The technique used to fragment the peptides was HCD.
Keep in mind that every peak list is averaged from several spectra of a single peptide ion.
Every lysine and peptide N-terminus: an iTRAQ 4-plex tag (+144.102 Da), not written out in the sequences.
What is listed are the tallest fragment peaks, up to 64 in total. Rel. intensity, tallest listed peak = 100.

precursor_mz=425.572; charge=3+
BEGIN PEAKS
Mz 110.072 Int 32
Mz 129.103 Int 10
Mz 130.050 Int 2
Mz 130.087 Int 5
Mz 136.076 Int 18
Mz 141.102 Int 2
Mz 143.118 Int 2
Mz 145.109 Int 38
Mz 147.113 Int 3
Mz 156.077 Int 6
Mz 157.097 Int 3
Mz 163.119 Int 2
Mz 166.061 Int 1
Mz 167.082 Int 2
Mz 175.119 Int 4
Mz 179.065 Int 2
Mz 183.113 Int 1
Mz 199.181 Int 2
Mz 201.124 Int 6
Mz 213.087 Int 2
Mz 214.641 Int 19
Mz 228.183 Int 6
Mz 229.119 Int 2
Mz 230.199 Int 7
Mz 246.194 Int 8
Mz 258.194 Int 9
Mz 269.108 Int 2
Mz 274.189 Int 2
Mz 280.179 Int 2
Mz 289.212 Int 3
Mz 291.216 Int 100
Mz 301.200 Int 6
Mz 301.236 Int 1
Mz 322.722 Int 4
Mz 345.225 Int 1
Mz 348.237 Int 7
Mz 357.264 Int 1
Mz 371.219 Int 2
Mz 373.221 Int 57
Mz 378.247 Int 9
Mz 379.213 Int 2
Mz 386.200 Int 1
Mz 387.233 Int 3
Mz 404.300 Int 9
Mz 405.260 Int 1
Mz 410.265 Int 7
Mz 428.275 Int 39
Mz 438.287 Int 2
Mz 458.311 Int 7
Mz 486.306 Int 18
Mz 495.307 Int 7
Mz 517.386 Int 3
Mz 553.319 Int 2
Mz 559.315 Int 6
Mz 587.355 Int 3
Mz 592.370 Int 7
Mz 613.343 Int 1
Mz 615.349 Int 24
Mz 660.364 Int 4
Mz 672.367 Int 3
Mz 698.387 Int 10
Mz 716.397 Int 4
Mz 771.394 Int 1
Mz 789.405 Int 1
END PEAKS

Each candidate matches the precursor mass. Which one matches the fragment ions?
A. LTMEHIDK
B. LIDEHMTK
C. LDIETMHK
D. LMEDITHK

The answer is C, LDIETMHK.

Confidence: confident
Marked peaks: 291.216 -> y1, 373.221 -> b2, 428.275 -> y2, 145.109 -> tag ion, 110.072 -> Imm-H, 615.349 -> b4, 214.641 -> y2^2, 486.306 -> b3, 698.387 -> b5-H2O, 258.194 -> b1, 410.265 -> y2-H2O, 458.311 -> a3, 230.199 -> a1, 559.315 -> y3, 201.124 -> internal DI-CO, 716.397 -> b5, 660.364 -> y4, 587.355 -> a4, 229.119 -> internal DI, 274.189 -> y1-NH3, 269.108 -> internal MH, 771.394 -> y5-H2O, 345.225 -> a2, 386.200 -> y5-H2O^2, 789.405 -> y5